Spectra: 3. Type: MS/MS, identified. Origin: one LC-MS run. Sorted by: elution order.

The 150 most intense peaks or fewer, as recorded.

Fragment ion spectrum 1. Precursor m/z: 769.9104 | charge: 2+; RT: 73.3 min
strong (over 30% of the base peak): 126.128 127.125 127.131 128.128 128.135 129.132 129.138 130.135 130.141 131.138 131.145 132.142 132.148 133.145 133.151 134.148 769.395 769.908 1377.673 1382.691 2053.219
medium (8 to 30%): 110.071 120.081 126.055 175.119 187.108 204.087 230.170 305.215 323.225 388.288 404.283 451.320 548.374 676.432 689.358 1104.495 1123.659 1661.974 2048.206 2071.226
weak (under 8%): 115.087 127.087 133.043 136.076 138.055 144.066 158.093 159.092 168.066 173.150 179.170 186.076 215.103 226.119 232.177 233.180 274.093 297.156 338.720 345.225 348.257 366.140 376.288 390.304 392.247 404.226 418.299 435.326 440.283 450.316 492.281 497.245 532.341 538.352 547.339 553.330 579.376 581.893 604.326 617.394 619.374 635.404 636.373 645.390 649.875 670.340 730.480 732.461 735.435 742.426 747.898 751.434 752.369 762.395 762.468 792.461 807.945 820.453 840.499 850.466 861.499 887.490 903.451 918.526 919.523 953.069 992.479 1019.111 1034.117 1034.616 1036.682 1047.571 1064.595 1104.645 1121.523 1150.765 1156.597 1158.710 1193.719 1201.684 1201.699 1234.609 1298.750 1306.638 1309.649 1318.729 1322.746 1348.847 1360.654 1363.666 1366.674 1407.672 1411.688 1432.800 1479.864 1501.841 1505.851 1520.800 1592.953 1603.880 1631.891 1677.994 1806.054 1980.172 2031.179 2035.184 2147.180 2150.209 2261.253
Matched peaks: 128.128 tag reporter; 129.138 tag reporter; 126.128 tag reporter; 127.125 tag reporter; 127.131 tag reporter; 130.141 tag reporter; 128.135 tag reporter; 131.145 tag reporter; 129.132 tag reporter; 133.145 tag reporter; 131.138 tag reporter; 130.135 tag reporter; 134.148 tag reporter; 132.142 tag reporter; 133.151 tag reporter; 132.148 tag reporter; 769.908 prec++; 305.215 cleaved tag; 175.119 y1; 1104.495 y9-NH3; 1121.523 y9; 418.299 b1; 992.479 y8; 390.304 a1; 820.453 b4; 404.226 y3; 159.092 imm W; 547.339 b2; 919.523 b5; 158.093 y1-NH3; 792.461 a4
Likeliest peptide: [TMTpro]-IESWVSETQR, probability 90%
Mods: a TMTpro tag on the N-terminus | Source protein: SECIS binding protein 2-like (Secisbp2l, D4A7V0) | Residues: 1016-1025

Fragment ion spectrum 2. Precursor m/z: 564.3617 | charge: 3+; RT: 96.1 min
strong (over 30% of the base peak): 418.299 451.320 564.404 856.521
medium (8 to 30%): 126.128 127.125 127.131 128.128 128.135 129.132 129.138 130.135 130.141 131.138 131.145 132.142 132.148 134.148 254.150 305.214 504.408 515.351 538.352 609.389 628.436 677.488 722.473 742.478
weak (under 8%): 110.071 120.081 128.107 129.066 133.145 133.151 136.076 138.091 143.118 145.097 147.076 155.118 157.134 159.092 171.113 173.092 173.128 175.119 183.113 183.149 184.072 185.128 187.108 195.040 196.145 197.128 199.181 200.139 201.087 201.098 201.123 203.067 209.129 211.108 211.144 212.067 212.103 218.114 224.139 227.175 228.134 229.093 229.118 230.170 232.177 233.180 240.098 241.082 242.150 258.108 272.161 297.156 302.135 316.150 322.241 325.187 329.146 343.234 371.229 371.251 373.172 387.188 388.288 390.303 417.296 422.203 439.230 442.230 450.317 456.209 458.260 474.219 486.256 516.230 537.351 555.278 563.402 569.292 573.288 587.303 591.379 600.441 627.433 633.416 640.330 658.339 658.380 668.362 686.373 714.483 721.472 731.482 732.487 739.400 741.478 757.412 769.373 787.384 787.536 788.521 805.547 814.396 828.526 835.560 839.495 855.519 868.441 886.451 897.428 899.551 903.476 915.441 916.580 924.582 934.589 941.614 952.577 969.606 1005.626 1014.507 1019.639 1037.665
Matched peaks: 451.320 y1; 856.521 b5; 418.299 b1; 609.389 y3; 742.478 b4; 628.436 b3; 538.352 y2; 722.473 y4; 131.138 tag reporter; 126.128 tag reporter; 132.148 tag reporter; 128.135 tag reporter; 129.138 tag reporter; 129.132 tag reporter; 130.141 tag reporter; 127.131 tag reporter; 131.145 tag reporter; 128.128 tag reporter; 127.125 tag reporter; 132.142 tag reporter; 130.135 tag reporter; 305.214 cleaved tag; 515.351 b2; 134.148 tag reporter; 254.150 internal LAS-H2O; 969.606 b6; 839.495 b5-NH3; 133.145 tag reporter; 133.151 tag reporter; 229.093 internal NN; 325.187 internal PLN; 272.161 internal LAS; 439.230 internal PLNN; 390.303 a1; 828.526 a5; 600.441 a3; 211.144 internal PL; 199.181 internal LL-CO; 185.128 internal LA; 591.379 y3-H2O; 200.139 internal LN-CO; 157.134 internal LA-CO; 941.614 a6; 952.577 b6-NH3; 183.149 internal PL-CO; 228.134 internal LN; 835.560 y5; 227.175 internal LL; 714.483 a4; 201.098 internal NN-CO
Likeliest peptide: [TMTpro]-LPLNNLLASK[TMTpro], probability 99%
Mods: a TMTpro tag on the N-terminus and a TMTpro tag on K10

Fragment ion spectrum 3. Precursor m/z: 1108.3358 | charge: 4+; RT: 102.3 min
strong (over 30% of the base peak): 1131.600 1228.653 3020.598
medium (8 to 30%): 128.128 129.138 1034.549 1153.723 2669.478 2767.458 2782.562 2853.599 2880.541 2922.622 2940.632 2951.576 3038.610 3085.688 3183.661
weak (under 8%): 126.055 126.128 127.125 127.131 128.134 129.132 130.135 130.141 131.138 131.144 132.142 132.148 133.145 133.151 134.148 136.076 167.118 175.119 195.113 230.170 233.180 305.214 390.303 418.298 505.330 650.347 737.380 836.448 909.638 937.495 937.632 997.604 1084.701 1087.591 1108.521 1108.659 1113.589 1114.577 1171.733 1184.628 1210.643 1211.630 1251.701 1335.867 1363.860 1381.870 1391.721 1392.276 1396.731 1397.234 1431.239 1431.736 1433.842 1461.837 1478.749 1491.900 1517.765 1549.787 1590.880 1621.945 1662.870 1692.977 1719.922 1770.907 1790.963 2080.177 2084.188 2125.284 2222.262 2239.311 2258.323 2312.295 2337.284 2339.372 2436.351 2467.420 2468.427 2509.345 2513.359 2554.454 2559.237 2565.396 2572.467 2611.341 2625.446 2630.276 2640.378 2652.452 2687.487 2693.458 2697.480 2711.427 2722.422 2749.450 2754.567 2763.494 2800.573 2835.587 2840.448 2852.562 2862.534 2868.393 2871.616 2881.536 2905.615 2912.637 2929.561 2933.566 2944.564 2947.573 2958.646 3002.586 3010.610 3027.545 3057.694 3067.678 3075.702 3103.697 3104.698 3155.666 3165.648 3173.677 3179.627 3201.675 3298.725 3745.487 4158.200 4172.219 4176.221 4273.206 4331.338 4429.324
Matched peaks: 1228.653 y12; 1131.600 y11; 1153.723 b5-H3PO4; 1034.549 y10; 129.138 tag reporter; 128.128 tag reporter; 130.135 tag reporter; 133.145 tag reporter; 127.131 tag reporter; 126.128 tag reporter; 129.132 tag reporter; 132.148 tag reporter; 130.141 tag reporter; 128.134 tag reporter; 131.144 tag reporter; 131.138 tag reporter; 127.125 tag reporter; 1391.721 y13; 132.142 tag reporter; 134.148 tag reporter; 133.151 tag reporter; 737.380 y7; 1478.749 y14; 418.298 b1; 1084.701 b4; 836.448 y8; 1461.837 b7; 136.076 imm Y; 937.495 y9; 1549.787 y15; 3179.627 y27; 1211.630 y12-NH3; 1590.880 b8; 1210.643 y12-H2O; 1363.860 b7-H3PO4; 2125.284 b11-H3PO4; 1719.922 b9; 305.214 cleaved tag; 1621.945 b9-H3PO4; 1662.870 y16; 195.113 internal PP; 1113.589 y11-H2O; 650.347 y6; 937.632 b3; 1392.276 b17-H3PO4++; 1433.842 a7; 1114.577 y11-NH3; 1251.701 b5; 1692.977 b10-H3PO4; 167.118 internal PP-CO; 175.119 y1; 2840.448 y24; 390.303 a1; 1790.963 b10; 2711.427 y23; 2339.372 b13-H3PO4; 4158.200 b31-H3PO4; 2640.378 y22; 909.638 a3; 505.330 b2
Likeliest peptide: [TMTpro]-ISK[TMTpro]FS[Phospho]PIEEAK[TMTpro]DVESDLASYPPPTVSSSLTSR, probability 99%
Mods: a TMTpro tag on the N-terminus, a TMTpro tag on K3, phosphorylation on S5 and a TMTpro tag on K11 | Source protein: Protein bassoon (Bsn, O88778) | Residues: 3364-3395

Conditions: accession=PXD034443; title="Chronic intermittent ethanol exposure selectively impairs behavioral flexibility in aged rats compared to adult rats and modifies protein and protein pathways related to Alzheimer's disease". The sample was sourced from Rattus norvegicus. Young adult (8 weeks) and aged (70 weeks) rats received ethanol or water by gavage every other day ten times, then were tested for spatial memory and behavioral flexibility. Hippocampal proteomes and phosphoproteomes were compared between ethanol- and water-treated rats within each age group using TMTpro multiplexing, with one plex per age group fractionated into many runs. Experimental condition: material: hippocampus; time: young adult (8 weeks old at start); tmt mix: ethanol gavage and water gavage rats; fraction: 1. The proteins underwent trypsin digestion. The instrument was Q Exactive HF.